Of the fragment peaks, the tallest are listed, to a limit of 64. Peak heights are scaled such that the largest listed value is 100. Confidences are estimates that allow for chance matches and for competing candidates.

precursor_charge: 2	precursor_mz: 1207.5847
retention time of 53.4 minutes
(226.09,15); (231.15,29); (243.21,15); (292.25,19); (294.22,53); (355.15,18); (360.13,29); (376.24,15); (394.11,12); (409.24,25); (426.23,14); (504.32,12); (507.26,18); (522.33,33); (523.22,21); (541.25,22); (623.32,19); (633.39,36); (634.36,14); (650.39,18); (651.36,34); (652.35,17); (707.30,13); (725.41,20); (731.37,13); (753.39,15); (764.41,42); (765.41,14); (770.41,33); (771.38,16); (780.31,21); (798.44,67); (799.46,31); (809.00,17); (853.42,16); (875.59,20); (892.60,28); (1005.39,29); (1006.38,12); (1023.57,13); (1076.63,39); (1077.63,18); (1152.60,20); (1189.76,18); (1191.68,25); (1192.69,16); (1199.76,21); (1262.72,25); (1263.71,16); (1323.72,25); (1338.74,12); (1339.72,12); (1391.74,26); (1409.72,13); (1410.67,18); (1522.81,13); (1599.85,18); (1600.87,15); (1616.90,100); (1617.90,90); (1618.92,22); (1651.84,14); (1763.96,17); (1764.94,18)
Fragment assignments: y2 (294.22), y3 (409.24), y5 (650.39), y6 (764.41), y7 (892.60), y9 (1076.63), y10 (1191.68), y11 (1262.72), y12 (1391.74), y14 (1616.90), y14²⁺ (809.00), y15 (1763.96), b2 (292.25), b5 (651.36), b6 (798.44), b8 (1023.57), b9 (1152.60), b11 (1338.74), b12 (1409.72), b13 (1522.81), y14-NH3 (1599.85), b3-NH3 (376.24), b5-H2O (633.39), a5 (623.32), a6 (770.41), b4-H2O or y4-H2O (504.32), y4 or b4 (522.33), b8-H2O or y8 (1005.39), b5+i (652.35), y6+i (765.41), b6+i (799.46), y9+i (1077.63), y10+i (1192.69), y11+i (1263.71), b11+i (1339.72), y14-NH3+i (1600.87), y14+i (1617.90)
Top candidate: KYTEEFPQEADALQNQLDFK (confidence 99%)
PTMs: none
Elemental formula: C108H160N26O37
Calculated mass: 2413.1438 Da
Backbone bonds with an ion: 13 of 19
From protein: Transketolase (Tb08.11J15.550, Q57YL8)
Residues: 316-335
Observed mass: 2413.155 Da
Order not fixed by the main ion series: K1-Y2, T3-E5, P7-Q8, Q16-L17, F19-K20

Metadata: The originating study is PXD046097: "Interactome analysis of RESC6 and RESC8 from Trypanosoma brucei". The origin of the sample is Trypanosoma brucei. Protease: trypsin. The instrument in this experiment was Orbitrap Fusion Lumos; ions were fragmented by HCD. Expect fragment mass errors of up to 0.5 m/z.